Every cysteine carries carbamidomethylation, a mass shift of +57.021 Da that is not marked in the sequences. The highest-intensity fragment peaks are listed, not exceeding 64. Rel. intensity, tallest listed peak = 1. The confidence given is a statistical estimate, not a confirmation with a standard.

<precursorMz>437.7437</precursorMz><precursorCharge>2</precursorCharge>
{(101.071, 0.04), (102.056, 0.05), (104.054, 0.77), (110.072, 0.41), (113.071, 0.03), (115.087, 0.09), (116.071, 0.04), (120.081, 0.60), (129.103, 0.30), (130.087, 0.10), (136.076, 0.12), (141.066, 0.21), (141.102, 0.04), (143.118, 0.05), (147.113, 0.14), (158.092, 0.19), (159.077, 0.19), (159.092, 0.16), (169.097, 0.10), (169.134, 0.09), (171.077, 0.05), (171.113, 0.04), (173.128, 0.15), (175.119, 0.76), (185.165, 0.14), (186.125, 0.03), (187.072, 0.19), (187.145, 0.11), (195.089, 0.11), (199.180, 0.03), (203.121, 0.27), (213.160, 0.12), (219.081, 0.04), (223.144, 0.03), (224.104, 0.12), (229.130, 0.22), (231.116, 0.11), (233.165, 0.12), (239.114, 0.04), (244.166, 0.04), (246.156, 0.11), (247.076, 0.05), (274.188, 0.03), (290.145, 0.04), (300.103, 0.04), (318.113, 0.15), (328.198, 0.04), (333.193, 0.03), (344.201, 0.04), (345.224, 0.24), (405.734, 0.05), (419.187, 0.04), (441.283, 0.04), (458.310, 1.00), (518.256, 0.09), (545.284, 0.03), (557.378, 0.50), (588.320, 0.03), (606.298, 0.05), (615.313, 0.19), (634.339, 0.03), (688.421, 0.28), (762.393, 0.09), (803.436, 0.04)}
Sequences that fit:
- ADMVLVAR 0.99
Modifications: none | Error: -1.6 ppm | Explained intensity: 58% | Bonds covered: 7 of 7 | Protein match: NADPH dehydrogenase (mig-2, Q7SF03) | Location: 385-392 | Order not shown by the fragments: none
Marked peaks: 175.119 (y1), 246.156 (y2), 345.224 (y3), 458.310 (y4), 557.378 (y5), 688.421 (y6), 803.436 (y7), 187.072 (b2), 318.113 (b3), 158.092 (y1-17), 229.130 (y2-17), 328.198 (y3-17), 441.283 (y4-17), 300.103 (b3-18), 159.077 (a2), 143.118 (int VA-28), 171.113 (int VA), 185.165 (int VL-28), 203.121 (int MV-28), 213.160 (int VL), 219.081 (int DM-28), 231.116 (int MV), 247.076 (int DM), 344.201 (int MVL), 104.054 (immonium M)

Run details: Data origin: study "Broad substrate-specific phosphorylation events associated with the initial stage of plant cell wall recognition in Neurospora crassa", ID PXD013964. Sample species: Neurospora crassa. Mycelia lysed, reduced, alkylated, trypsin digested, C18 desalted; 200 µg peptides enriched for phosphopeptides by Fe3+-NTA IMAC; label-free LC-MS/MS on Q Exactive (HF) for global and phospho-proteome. The sample: strain: FGSC 2489; genotype: wild type; medium: Vogel's salts, pre-grown on 2% sucrose; treatment: cellobiose; dose: 0.5%; time: 2 minute. Cleavage enzyme: trypsin.